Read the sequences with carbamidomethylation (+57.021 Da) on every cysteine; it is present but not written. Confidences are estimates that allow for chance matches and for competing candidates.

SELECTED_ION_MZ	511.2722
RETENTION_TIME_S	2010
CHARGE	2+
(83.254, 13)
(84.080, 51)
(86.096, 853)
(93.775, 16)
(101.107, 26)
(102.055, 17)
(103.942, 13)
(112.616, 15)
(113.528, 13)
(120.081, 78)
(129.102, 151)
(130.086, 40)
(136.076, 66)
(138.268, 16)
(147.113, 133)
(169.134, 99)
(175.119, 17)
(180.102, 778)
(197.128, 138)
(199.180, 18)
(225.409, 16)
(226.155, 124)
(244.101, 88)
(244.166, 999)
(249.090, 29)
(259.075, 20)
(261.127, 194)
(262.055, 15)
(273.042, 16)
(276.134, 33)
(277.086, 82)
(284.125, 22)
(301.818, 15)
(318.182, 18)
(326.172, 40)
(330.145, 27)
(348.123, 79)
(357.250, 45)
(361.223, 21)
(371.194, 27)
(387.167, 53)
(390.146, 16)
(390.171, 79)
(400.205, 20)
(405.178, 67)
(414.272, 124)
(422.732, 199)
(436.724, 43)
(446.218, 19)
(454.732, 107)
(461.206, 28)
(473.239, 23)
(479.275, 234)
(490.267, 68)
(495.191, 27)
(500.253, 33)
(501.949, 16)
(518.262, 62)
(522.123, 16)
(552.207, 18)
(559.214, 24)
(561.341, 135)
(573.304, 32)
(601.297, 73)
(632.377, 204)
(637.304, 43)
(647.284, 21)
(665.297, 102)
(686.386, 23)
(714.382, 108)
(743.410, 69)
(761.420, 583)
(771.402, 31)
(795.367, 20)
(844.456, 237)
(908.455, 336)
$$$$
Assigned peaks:
147.113  y1
244.166  y2
357.250  y3
414.272  y4
561.341  y5
632.377  y6
761.420  y7
908.455  y8
454.732  y8++
261.127  b2
390.171  b3
461.206  b4
665.297  b6
129.102  y1-H2O
130.086  y1-NH3
226.155  y2-H2O
743.410  y7-H2O
844.456  y8-CH4SO
422.732  y8-CH4SO++
446.218  y8-NH3++
197.128  b2-CH4SO
326.172  b3-CH4SO
601.297  b6-CH4SO
647.284  b6-H2O
714.382  b7-CH4SO
637.304  a6
479.275  parent-CH4SO++
249.090  int(M[Oxidation]E-CO)
259.075  int(M[Oxidation]E-H2O)
276.134  int(AFG)
277.086  int(M[Oxidation]E)
318.182  int(FGL)
348.123  int(M[Oxidation]EA)
405.178  int(EAFG)
495.191  int(M[Oxidation]EAF)
84.080  Imm-K-NH3
86.096  Imm-L/I
101.107  Imm-K
102.055  Imm-E
120.081  Imm-F
Peptide call: IM[Oxidation]EAFGLPK
Posterior probability: 0.99
Formula: C47H76N10O13S; Mass error: -1.5 ppm; Cleavages seen: 8 of 8; Observed mass: 1020.530 Da; Order not shown by the fragments: none

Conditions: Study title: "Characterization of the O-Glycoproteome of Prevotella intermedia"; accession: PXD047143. The specimen is from Prevotella intermedia ATCC 25611 = DSM 20706. Recorded for this sample: strain: ATCC 25611. The peptides result from digestion with trypsin. Note that the instrument was Orbitrap Fusion Lumos.